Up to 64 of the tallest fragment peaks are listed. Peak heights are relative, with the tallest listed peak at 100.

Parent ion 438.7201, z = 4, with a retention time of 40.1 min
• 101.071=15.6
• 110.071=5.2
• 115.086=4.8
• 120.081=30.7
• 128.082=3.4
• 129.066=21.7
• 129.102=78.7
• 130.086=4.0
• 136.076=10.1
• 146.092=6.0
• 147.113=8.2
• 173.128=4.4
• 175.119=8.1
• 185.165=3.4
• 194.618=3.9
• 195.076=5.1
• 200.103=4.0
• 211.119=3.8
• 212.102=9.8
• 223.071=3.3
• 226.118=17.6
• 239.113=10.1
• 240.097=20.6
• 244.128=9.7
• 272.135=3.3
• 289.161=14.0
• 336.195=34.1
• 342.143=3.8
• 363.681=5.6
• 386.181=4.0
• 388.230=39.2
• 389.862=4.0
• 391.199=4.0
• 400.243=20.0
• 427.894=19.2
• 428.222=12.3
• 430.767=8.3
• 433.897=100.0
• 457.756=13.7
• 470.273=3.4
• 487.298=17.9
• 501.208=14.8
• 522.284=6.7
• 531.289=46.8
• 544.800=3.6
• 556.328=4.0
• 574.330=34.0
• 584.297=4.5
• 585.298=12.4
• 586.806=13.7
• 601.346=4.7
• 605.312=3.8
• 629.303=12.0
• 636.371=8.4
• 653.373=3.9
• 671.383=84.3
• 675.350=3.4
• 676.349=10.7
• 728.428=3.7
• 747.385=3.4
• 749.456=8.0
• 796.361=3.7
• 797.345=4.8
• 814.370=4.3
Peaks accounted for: 147.113 is y1 +K | 389.862 is y9 3+ | 470.273 is b4 | 585.298 is b5 +D | 129.102 is y1-H2O | 130.086 is y1-NH3 | 101.071 is imm. Q | 136.076 is imm. Y
Likeliest peptide: LREADPQLYEDM[Oxidation]KK
Probability: 0.60
Neutral mass: 1750.851 Da

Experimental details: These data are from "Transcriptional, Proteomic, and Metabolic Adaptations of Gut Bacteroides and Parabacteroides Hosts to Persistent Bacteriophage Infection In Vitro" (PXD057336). The proteins underwent trypsin digestion. Acquisition details: instrument Orbitrap Exploris 480, fragmentation HCD.